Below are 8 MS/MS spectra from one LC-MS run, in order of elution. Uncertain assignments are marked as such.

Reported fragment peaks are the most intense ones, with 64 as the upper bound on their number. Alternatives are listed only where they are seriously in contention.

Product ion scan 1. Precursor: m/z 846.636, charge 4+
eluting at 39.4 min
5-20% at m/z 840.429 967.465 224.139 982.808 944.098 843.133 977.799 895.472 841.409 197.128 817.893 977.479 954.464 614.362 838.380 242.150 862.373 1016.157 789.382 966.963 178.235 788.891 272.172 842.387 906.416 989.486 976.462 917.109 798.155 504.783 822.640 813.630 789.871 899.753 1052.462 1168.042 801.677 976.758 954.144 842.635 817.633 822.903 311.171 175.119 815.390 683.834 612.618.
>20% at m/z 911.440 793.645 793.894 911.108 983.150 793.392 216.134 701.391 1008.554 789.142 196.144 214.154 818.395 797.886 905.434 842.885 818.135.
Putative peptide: QLS[+79.9663]KPLSERTNS[+79.9663]SDSERSPDLGHSTQIPR as its M+1 isotope, probability 15%; or QLS[+79.9663]KPLS[+79.9663]ERTNSSDSERSPDLGHSTQIPR as its M+1 isotope, probability 15%; or QLS[+79.9663]KPLSERTNSS[+79.9663]DSERSPDLGHSTQIPR as its M+1 isotope, probability 10%; or QLSKPLS[+79.9663]ERT[+79.9663]N[+0.9840]SSDSERSPDLGHSTQIPR, probability 10%
Peak labels under the best match: 175.119 = y1, 214.154 = a2, 224.139 = b2-H2O, 242.150 = b2, 272.172 = y2, 311.171 = b3-H3PO4, 504.783 = y9^2, 614.362 = y5, 701.391 = y6, 840.429 = y15^2, 895.472 = y8, 1008.554 = y9

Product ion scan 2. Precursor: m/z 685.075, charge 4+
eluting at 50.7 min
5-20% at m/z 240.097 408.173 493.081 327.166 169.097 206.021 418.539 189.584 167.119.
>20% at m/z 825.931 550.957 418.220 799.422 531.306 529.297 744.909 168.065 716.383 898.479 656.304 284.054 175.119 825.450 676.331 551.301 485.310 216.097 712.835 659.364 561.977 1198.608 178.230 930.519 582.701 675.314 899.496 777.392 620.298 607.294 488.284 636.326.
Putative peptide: SQHQTKEEQSQITSQVT[+79.9663]GQIGWR as its M+1 isotope, probability 98%
Mods: phosphorylation on T17
Chemical formula: C111H179N36O43P
Peak labels: 175.119 = y1, 216.097 = b2, 418.220 = y3, 531.306 = y4, 656.304 = b11^2, 659.364 = y5, 712.835 = b12^2, 716.383 = y6, 777.392 = y13^2, 799.422 = y7-H3PO4, 898.479 = y8-H3PO4

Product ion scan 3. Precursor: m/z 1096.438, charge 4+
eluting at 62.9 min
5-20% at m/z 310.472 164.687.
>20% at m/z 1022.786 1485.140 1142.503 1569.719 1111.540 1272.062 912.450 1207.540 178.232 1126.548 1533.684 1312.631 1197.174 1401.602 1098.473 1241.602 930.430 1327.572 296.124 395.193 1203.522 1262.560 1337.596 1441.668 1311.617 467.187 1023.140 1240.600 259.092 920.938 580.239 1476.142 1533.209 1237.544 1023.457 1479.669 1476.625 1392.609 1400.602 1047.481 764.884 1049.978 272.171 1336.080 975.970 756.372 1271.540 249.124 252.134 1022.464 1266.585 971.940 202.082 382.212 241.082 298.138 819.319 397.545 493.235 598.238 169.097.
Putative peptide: NST[+79.9663]PSEPDS[+79.9663]GQGPPAEEEEGEEEAAKEEAEAQGVRDHESL as its M+1 isotope, probability 45%; or NSTPS[+79.9663]EPDS[+79.9663]GQGPPAEEEEGEEEAAKEEAEAQGVRDHESL as its M+1 isotope, probability 30%; or NST[+79.9663]PS[+79.9663]EPDSGQGPPAEEEEGEEEAAKEEAEAQGVRDHESL as its M+1 isotope, probability 10%
Too few site-determining ions to place the modification firmly.
Peak labels under the best match: 202.082 = b2, 252.134 = int. GPP, 298.138 = int. PAE, 395.193 = int. PPAE, 598.238 = b6-H3PO4, 756.372 = y6, 912.450 = y8, 975.970 = y18-H2O^2, 1022.464 = y28^3, 1111.540 = y10, 1142.503 = y21^2, 1197.174 = y33^3, 1240.600 = y11, 1241.602 = y11 iso1, 1262.560 = y23-H2O^2, 1271.540 = y23^2, 1311.617 = y12, 1312.631 = y12 iso1, 1327.572 = y24-NH3^2, 1336.080 = y24^2, 1400.602 = y25^2, 1476.142 = y27-NH3^2, 1569.719 = y14

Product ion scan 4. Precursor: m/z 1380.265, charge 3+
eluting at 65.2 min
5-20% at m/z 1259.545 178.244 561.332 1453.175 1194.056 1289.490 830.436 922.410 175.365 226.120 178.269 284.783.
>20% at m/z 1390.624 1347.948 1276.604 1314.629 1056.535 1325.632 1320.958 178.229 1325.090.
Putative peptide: FEDYLREPAPGDPGC[+57.0215]GPEELRPPS[+79.9663]PAS[+79.9663]PEGPDTGQKK as its M+1 isotope, probability 60%
Peak labels: 226.120 = int. APG, 561.332 = y5, 830.436 = y8, 1056.535 = y10, 1325.090 = b24-H3PO4^2, 1390.624 = b12

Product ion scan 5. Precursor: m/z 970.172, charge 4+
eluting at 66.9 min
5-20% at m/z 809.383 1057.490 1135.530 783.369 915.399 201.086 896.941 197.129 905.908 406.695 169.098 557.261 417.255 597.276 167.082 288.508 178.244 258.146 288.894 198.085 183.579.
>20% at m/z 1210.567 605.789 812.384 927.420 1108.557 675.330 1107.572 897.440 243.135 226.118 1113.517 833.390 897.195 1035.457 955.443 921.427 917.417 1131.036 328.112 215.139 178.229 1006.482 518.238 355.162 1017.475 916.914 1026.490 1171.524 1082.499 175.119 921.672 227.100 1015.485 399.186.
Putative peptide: LEGT[+79.9663]PAC[+57.0215]RPSEAALRDS[+79.9663]DTS[+79.9663]ISIPSVDHEELER, probability 10%; or LEGT[+79.9663]PAC[+57.0215]RPS[+79.9663]EAALRDS[+79.9663]DTSISIPSVDHEELER, probability 10%; or LEGT[+79.9663]PAC[+57.0215]RPS[+79.9663]EAALRDSDTS[+79.9663]ISIPSVDHEELER, probability 10%; or LEGT[+79.9663]PAC[+57.0215]RPSEAALRDSDTS[+79.9663]IS[+79.9663]IPSVDHEELER, probability 10%
Too few site-determining ions to place the modification firmly.
Peak labels under the best match: 175.119 = y1, 215.139 = a2, 243.135 = b2, 399.186 = int. PSVD, 406.695 = y6^2, 557.261 = y9^2, 597.276 = y10-NH3^2, 605.789 = y10^2, 675.330 = y5, 812.384 = y6, 927.420 = y7, 1026.490 = y8, 1113.517 = y9, 1210.567 = y10

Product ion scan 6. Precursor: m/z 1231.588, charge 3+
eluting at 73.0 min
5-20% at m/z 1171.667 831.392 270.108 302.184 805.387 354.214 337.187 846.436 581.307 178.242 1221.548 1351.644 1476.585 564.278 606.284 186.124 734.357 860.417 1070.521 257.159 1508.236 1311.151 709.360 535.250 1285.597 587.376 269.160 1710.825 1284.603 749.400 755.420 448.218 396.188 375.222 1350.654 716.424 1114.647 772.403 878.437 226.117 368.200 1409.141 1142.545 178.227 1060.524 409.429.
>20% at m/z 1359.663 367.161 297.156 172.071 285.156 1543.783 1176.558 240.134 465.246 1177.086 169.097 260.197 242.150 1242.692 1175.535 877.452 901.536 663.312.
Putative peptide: GNLQPAPAQPPGDPAAQAS[+79.9663]VSN[+0.9840]GEDAGGGVGKELVDLK, probability 85%
Mods: phosphorylation on S19 and deamidation on N22
Chemical formula: C153H247N44O60P
Peak labels: 172.071 = b2, 240.134 = int. APA, 257.159 = a3, 260.197 = y2, 270.108 = int. PGD, 285.156 = b3, 297.156 = int. QPA, 337.187 = int. PAPA, 367.161 = int. PPGD, 375.222 = y3, 396.188 = b4-NH3, 465.246 = int. PAPAQ, 535.250 = int. PPGDPA, 564.278 = b6-NH3, 581.307 = b6, 587.376 = y5, 716.424 = y6, 749.400 = b8, 772.403 = y16^2, 860.417 = b9-NH3, 877.452 = b9, 901.536 = y8, 1114.647 = y11, 1171.667 = y12, 1242.692 = y13, 1311.151 = y28-H3PO4^2, 1359.663 = y29-H3PO4^2, 1543.783 = y16

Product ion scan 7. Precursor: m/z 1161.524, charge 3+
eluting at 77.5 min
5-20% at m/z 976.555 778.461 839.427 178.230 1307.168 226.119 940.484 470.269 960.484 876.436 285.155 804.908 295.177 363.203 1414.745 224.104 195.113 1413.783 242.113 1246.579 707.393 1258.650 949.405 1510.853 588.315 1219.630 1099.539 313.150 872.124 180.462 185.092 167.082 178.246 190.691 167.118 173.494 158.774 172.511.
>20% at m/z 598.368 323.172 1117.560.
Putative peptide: SPGAFDMSGVGGSLAESVGS[+79.9663]PPPAATPTPT[+79.9663]PPTRK as its M+1 isotope, probability 75%; or SPGAFDMSGVGGSLAES[+79.9663]VGSPPPAATPTPT[+79.9663]PPTRK as its M+1 isotope, probability 5%
Too few site-determining ions to place the modification firmly.
Peak labels under the best match: 167.082 = b2-H2O, 167.118 = int. PP-CO, 185.092 = b2, 195.113 = int. PP, 224.104 = b3-H2O, 226.119 = int. PGA, 242.113 = b3, 285.155 = a4, 313.150 = b4, 363.203 = int. PPPA, 598.368 = y5, 707.393 = y14-H3PO4^2, 778.461 = y7-H3PO4, 804.908 = y15^2, 839.427 = y16-H3PO4^2, 876.436 = y7, 949.405 = b10, 976.555 = y9-H3PO4, 1117.560 = y22-H3PO4^2, 1413.783 = y14-H3PO4

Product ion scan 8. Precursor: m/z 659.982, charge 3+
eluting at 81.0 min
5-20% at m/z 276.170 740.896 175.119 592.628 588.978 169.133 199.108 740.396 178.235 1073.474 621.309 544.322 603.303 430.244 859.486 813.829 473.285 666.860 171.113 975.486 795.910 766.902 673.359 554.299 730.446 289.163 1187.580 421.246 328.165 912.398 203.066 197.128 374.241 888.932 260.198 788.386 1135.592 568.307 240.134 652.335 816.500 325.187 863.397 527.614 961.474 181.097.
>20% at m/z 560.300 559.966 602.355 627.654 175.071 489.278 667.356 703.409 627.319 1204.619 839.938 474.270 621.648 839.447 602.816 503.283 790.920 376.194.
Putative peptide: NSPTFKS[+79.9663]FEEKVENLK as its M+1 isotope, probability 75%
Peak labels: 260.198 = y2, 374.241 = y3, 421.246 = y7-H2O^2, 430.244 = y7^2, 474.270 = int. PTFK, 503.283 = y4, 568.307 = y9^2, 592.628 = y14^3, 602.355 = y5, 602.816 = y10-H3PO4^2, 666.860 = y11-H3PO4^2, 667.356 = y11-H3PO4^2 iso1, 730.446 = y6, 740.396 = y12-H3PO4^2, 740.896 = y12-H3PO4^2 iso1, 790.920 = y13-H3PO4^2, 839.447 = y14-H3PO4^2, 859.486 = y7, 1135.592 = y9, 1204.619 = y10-H3PO4

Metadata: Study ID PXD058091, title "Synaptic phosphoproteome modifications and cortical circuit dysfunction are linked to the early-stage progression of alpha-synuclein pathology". Source species: Mus musculus. Experimental condition: strain: C57; material: sensorimotor cortex homogenate; treatment: alpha-synuclein preformed fibrils; time: 3 months post-injection; extract: phosphopeptide enrichment (PolyMAC). Enzyme used for proteolysis: trypsin. The fragmentation method was HCD, and the measurements were made on Orbitrap Fusion Lumos.